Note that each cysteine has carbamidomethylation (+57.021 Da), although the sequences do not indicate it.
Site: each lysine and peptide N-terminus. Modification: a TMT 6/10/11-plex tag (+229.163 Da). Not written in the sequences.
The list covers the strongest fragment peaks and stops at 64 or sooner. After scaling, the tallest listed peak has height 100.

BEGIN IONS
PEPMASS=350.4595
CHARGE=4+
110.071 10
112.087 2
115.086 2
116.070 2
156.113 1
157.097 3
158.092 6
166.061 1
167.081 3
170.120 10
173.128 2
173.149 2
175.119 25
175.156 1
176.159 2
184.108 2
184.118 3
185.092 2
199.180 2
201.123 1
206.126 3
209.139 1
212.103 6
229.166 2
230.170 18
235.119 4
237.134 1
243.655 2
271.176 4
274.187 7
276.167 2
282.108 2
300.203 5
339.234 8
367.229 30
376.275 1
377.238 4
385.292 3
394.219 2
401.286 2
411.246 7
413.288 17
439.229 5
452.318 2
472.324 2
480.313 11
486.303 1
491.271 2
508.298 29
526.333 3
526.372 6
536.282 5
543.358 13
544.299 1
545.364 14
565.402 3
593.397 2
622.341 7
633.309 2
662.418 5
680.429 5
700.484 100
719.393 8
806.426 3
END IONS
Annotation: 110.071 (imm(H)), 112.087 (imm(R-17)), 157.097 (internal SP-28), 158.092 (y1-17), 167.081 (internal SP-18), 173.128 (internal IS-28), 175.119 (y1), 184.108 (internal PN-28), 184.118 (b1^2), 185.092 (internal SP), 201.123 (internal IS), 206.126 (y3^2), 209.139 (internal HV-28), 212.103 (internal PN), 230.170 (tag ion), 235.119 (internal PH), 237.134 (internal HV), 274.187 (y2), 339.234 (a1), 367.229 (b1), 394.219 (y3-17), 411.246 (y3), 452.318 (a2), 480.313 (b2), 491.271 (y4-17), 508.298 (y4), 565.402 (a3), 593.397 (b3), 622.341 (y5), 662.418 (b4-18), 680.429 (b4), 719.393 (y6), 806.426 (y7)
Best candidate: HIISPNPHVR (confidence 99%)
Modified residues: only the fixed ones; Calculated monoisotopic mass: 1397.8095 Da; Precursor mass error: -0.4 ppm; Explained intensity: 51%; Bonds covered: 9 of 9; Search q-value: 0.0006; Organism: Homo sapiens

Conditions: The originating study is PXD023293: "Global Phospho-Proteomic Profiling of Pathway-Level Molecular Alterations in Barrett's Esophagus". Organism of origin: Homo sapiens. Sample conditions: material: esophageal biopsy; multiplexed: Barrett's esophagus, paired adjacent normal and non-Barrett's control biopsies. Proteins were cut into peptides with trypsin. The instrument used was Q Exactive HF-X. Where isotope peaks gave a fragment's charge, it was converted to its singly charged m/z.